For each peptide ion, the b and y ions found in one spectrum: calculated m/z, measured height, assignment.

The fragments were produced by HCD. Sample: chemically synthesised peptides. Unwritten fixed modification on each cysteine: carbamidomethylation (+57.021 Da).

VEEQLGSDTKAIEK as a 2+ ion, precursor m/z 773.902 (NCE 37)
147.113	240	y1
229.118	939	b2
276.155	220	y2
358.161	300	b3
389.239	140	y3
460.277	320	y4
474.753	30	y9(2+)
486.219	170	b4
531.295	30	y10(2+)
588.372	140	y5
599.304	40	b5
659.846	30	y12(2+)
689.419	220	y6
804.446	100	y7
891.478	180	y8
948.500	999	y9
1061.584	490	y10
1158.564	30	b11
1318.685	70	y12

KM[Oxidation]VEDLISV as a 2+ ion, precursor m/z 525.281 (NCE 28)
118.086	170	y1
205.118	999	y2
276.138	20	b2
318.202	20	y3
366.683	20	b6(2+)
375.206	20	b3
423.225	20	b7(2+)
466.742	90	b8(2+)
504.249	40	b4
619.276	150	b5
732.360	719	b6
845.444	699	b7
932.476	110	b8

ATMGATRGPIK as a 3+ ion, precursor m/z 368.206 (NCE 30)
147.113	410	y1
173.092	250	b2
260.197	30	y2
336.214	30	y6(2+)
357.250	10	y3
371.732	80	y7(2+)
400.243	599	y8(2+)
414.271	80	y4
465.763	400	y9(2+)
516.287	90	y10(2+)
570.372	40	y5
671.420	240	y6
742.457	150	y7
799.478	999	y8
930.519	30	y9

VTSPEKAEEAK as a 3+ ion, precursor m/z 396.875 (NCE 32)
147.113	260	y1
201.123	170	b2
218.150	490	y2
338.187	30	y6(2+)
347.193	80	y3
402.709	20	y7(2+)
451.235	999	y8(2+)
476.235	100	y4
486.238	40	b9(2+)
494.751	290	y9(2+)
514.251	80	b5
545.275	70	y10(2+)
547.272	330	y5
675.367	370	y6
804.410	290	y7
901.463	330	y8

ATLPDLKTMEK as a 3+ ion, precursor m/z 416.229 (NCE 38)
147.113	809	y1
173.092	360	b2
276.155	350	y2
318.673	50	y5(2+)
375.215	80	y6(2+)
407.196	330	y3
432.728	70	y7(2+)
481.255	430	y8(2+)
486.265	30	b9(2+)
508.244	999	y4
636.339	519	y5
749.423	480	y6
864.450	639	y7
961.502	240	y8